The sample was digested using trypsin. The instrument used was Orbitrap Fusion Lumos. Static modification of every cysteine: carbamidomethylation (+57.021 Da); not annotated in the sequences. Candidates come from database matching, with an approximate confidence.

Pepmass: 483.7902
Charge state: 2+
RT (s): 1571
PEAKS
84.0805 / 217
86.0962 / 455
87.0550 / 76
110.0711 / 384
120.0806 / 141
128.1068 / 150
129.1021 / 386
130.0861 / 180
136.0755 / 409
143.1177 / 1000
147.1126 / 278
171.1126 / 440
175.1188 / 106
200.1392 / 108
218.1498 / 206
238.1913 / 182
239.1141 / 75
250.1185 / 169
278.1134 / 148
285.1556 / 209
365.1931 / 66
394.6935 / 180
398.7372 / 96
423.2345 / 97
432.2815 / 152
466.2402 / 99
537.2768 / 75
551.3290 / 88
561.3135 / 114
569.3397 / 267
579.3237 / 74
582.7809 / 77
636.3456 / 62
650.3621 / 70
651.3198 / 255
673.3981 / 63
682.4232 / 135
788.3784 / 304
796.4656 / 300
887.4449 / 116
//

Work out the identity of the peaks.
147.1126 y1
218.1498 y2
432.2815 y4
569.3397 y5
682.4232 y6
796.4656 y7
398.7372 y7++
171.1126 b2
285.1556 b3
636.3456 b6
129.1021 y1-H2O
130.0861 y1-NH3
200.1392 y2-H2O
551.3290 y5-H2O
143.1177 a2
239.1141 int HT
365.1931 int NLH
423.2345 int HTIA
466.2402 int NLHT
84.0805 imm K-NH3
86.0962 imm L/I
87.0550 imm N
110.0711 imm H

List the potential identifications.
GINLHTIAK
Confidence: 0.99

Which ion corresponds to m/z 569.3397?
The ion at m/z 569.3397 is y5, corresponding to the last 5 residues (HTIAK), charge 1+.

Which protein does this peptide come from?
ADP-ribosylglycohydrolase family protein (CUB97_07535, A0A2M8MBI5), residues 79 to 87; number of other genes with the same peptide: 12.

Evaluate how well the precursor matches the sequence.
The expected m/z is 483.7902, making the error 0.0 ppm.